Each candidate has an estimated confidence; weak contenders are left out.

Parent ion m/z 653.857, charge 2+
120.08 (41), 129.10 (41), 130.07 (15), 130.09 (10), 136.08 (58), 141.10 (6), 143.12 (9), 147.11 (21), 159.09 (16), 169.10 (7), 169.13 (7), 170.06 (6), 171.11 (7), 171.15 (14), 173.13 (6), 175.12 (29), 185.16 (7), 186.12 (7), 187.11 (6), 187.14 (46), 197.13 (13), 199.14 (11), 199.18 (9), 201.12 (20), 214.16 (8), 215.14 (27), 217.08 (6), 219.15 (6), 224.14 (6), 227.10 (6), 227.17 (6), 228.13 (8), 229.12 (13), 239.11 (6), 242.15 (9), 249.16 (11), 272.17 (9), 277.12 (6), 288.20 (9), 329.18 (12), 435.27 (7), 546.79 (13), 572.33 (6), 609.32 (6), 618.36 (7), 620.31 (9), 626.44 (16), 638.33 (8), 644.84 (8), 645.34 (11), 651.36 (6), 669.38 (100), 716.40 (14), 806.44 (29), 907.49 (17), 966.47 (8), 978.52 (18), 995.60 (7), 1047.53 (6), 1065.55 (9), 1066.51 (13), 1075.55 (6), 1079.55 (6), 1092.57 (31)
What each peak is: {"immonium F": 120.08, "y1": 175.12, "a2": 187.14, "b2-H2O": 197.13, "b2": 215.14, "int(LN)": 228.13, "int(TH)": 239.11, "y2": 288.20, "b3": 329.18, "y3": 435.27, "y9(2+)": 546.79, "y4": 572.33, "b6-H2O": 620.31, "b6": 638.33, "prec-NH3(2+)": 645.34, "y5": 669.38, "y6": 806.44, "y7": 907.49, "y9-NH3": 1075.55, "y9": 1092.57}
Peptide call: TLNATHPHFIR
Reliability: 99%
Mods: none
Chemical formula: C59H91N19O15
Share of listed intensity explained: 47%
Cleavages seen: 9 of 10
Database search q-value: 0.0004
Precursor neutral mass: 1305.699 Da

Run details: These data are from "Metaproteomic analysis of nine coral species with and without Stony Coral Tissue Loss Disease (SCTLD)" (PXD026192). Sample details: organism: Pseudodiploria strigosa; material: coral nubbin (tissue with skeleton). The proteins underwent trypsin digestion. The measurements were made on Orbitrap Fusion Lumos.